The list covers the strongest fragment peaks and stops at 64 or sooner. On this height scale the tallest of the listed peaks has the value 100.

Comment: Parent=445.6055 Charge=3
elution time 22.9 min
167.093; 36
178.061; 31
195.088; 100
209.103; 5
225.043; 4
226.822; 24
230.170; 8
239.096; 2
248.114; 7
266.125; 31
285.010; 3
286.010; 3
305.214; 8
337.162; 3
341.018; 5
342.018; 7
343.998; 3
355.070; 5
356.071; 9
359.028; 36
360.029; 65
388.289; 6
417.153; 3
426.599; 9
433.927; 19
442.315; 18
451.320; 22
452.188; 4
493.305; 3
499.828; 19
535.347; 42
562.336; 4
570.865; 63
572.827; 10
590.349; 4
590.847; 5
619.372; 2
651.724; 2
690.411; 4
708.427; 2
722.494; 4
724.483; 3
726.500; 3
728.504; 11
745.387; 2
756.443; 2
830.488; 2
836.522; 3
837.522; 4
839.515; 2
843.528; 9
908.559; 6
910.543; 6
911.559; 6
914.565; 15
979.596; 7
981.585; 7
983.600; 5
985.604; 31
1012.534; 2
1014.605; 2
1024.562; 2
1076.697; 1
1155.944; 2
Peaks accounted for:
* 451.32 = y1 +K(+304.21)
* 442.32 = y2^2 +K(+304.21)
* 499.83 = y3^2 +D
* 535.35 = y4^2 +A
* 570.87 = y5^2 +A
* 426.60 = y6^3 +H
* 195.09 = b2 +GH
* 266.13 = b3 +A
* 337.16 = b4 +A
* 452.19 = b5 +D
* 248.11 = b3-H2O
* 167.09 = a2
* 209.10 = internal HA
* 619.37 = internal ADK(+304.21)
* 690.41 = internal AADK(+304.21)
* 305.21 = intact tag
Call: GHAADK(+304.21)K(+304.21), secure, 99%
Mods: a TMTpro tag on K6 and a TMTpro tag on K7 | Molecular formula: C46[13C]14H101N13[15N]4O16 | Monoisotopic mass: 1333.7963 Da | Precursor mass error: -1.2 ppm | Matched intensity: 48% | Bond coverage: 6 of 6 | Neutral mass: 1333.795 Da | Residues the ladder does not order: none

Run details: The protease here was trypsin. What were the spectra measured on? Orbitrap Fusion Lumos.